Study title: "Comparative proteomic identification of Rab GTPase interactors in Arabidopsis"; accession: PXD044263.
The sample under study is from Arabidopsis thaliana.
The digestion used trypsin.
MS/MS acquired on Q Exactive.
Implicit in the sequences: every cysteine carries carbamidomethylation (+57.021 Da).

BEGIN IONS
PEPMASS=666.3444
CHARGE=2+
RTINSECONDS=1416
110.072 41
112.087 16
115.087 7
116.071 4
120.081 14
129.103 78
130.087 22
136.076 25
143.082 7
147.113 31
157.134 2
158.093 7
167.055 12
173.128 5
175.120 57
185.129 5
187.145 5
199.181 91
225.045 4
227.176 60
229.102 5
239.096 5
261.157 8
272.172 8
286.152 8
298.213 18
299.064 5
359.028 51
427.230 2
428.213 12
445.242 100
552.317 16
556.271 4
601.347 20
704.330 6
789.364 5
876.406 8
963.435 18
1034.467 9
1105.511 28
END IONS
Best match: ILAASSSQEPSNK
P(correct): 99%
Also possible: -
Mods: none | Monoisotopic mass: 1330.6729 Da | Measured neutral mass: 1330.674 Da | Order not shown by the fragments: S7-E9, P10-S11
Peaks accounted for: 115.09 is internal AA-CO, 129.10 is y_1-H2O, 130.09 is y_1-NH3, 143.08 is internal AA, 147.11 is y_1, 157.13 is internal LA-CO, 185.13 is internal LA, 199.18 is a_2, 227.18 is b_2, 261.16 is y_2, 298.21 is b_3, 427.23 is y_4-H2O, 428.21 is y_4-NH3, 445.24 is y_4, 556.27 is y_5-H2O, 789.36 is y_7, 876.41 is y_8, 963.44 is y_9, 1034.47 is y_10, 1105.51 is y_11